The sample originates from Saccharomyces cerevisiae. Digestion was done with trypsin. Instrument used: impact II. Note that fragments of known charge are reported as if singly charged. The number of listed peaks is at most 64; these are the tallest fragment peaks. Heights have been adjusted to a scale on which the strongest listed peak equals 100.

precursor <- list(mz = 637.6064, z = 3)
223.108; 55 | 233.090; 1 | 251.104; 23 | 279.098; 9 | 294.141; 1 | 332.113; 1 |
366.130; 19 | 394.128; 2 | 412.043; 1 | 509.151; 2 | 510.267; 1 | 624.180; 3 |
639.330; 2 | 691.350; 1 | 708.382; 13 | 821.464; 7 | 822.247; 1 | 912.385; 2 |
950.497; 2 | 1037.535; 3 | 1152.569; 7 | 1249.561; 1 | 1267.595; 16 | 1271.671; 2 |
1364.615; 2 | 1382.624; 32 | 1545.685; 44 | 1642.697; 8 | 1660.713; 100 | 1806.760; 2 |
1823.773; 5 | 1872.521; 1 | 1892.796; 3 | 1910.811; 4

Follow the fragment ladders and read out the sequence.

The neutral mass of the precursor (m/z 637.6064, 3+) is 1909.797 Da.

Take water plus a proton (19.018) as the start and read the y series from the C-terminus:
y 708.382: +689.364 = a gap, not read here
y 821.464: +113.082 = L/I
y 950.497: +129.033 = E
y 1037.535: +87.038 = S
y 1152.569: +115.034 = D
y 1267.595: +115.026 = D
y 1382.624: +115.029 = D
y 1545.685: +163.061 = Y
y 1660.713: +115.028 = D
y 1823.773: +163.060 = Y
Gap between the last y ion and the whole peptide (MH+): 87.03 = S

With a proton (1.007) as the starting point, the b ladder from the N-terminus reads:
b2 251.104: +250.097 = tentatively S + Y, order unknown
b3 366.130: +115.026 = D

These singly charged ions give only part of the sequence: SYDYDDDSEL(689.364 Da). Mass does not tell L from I, so L stands for either.

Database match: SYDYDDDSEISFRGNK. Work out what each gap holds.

- SFRGNK: calculated 689.361, observed 689.364
Whole peptide: calculated 1909.797 Da, measured 1909.797.

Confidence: almost certain
Annotation:
m/z 223.108: a2
m/z 233.090: b2-H2O
m/z 251.104: b2
m/z 279.098: YD internal
m/z 366.130: b3
m/z 394.128: DYD internal
m/z 509.151: DYDD internal
m/z 510.267: y9-H2O++
m/z 691.350: y6-NH3
m/z 708.382: y6
m/z 821.464: y7
m/z 912.385: y15++
m/z 950.497: y8
m/z 1037.535: y9
m/z 1152.569: y10
m/z 1267.595: y11
m/z 1364.615: y12-H2O
m/z 1382.624: y12
m/z 1545.685: y13
m/z 1642.697: y14-H2O
m/z 1660.713: y14
m/z 1806.760: y15-NH3
m/z 1823.773: y15
m/z 1910.811: p